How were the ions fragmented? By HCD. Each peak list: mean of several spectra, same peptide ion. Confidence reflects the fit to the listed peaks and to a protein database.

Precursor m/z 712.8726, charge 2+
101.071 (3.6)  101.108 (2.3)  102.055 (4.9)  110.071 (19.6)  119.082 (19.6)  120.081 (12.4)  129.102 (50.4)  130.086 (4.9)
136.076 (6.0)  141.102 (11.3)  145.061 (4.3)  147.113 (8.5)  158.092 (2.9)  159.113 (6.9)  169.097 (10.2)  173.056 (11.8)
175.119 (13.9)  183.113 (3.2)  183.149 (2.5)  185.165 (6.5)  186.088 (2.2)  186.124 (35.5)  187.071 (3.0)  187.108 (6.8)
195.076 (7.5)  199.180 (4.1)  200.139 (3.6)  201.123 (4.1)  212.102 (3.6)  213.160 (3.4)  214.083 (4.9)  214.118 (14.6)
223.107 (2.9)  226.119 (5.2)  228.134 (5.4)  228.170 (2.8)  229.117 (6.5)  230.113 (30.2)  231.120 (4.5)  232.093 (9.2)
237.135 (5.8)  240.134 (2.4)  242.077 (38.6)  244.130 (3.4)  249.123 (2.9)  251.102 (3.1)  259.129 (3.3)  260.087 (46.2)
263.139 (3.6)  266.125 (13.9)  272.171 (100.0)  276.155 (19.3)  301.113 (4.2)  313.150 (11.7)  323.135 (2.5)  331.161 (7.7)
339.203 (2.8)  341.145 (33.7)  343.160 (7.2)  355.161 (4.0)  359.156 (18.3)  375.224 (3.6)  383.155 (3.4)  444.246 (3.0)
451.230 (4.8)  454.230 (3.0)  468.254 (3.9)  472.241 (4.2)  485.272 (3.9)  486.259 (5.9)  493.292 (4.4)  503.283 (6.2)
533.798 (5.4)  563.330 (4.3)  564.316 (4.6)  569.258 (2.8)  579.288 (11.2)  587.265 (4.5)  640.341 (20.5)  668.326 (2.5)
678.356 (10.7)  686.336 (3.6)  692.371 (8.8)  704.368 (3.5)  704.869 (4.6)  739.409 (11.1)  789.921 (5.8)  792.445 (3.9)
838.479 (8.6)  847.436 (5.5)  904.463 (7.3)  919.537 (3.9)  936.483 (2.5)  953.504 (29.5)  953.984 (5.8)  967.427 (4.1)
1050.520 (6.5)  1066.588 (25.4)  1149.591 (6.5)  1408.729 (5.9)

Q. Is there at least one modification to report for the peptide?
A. Modifications to report: none.

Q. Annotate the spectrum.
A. {"imm. Q": 101.07, "imm. K": 101.11, "imm. E": 102.06, "imm. H": 110.07, "a2": 145.06, "b2": 173.06, "int GSV-18": 226.12, "a3": 232.09, "b3-18": 242.08, "int GSV": 244.13, "y2-17": 259.13, "b3": 260.09, "y2": 276.16, "a4": 331.16, "b4-18": 341.15, "b4": 359.16, "y3": 375.22, "a5": 444.25, "int DVVH": 451.23, "b5-18": 454.23, "y8-18^2": 468.25, "b5": 472.24, "y4-18": 485.27, "y4-17": 486.26, "int HQVK": 493.29, "y4": 503.28, "y9^2": 533.80, "b6-18": 569.26, "b6": 587.27, "y5": 640.34, "b7-18": 668.33, "b7": 686.34, "y6": 739.41, "y7": 838.48, "y8-17": 936.48, "y8": 953.50, "b10": 1050.52, "y9": 1066.59, "b11": 1149.59}

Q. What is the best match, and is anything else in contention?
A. DGSVIDVVHQVKE
Probability correct: 99%

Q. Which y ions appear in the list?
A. y2, y3, y4, y5, y6, y7, y8 and y9.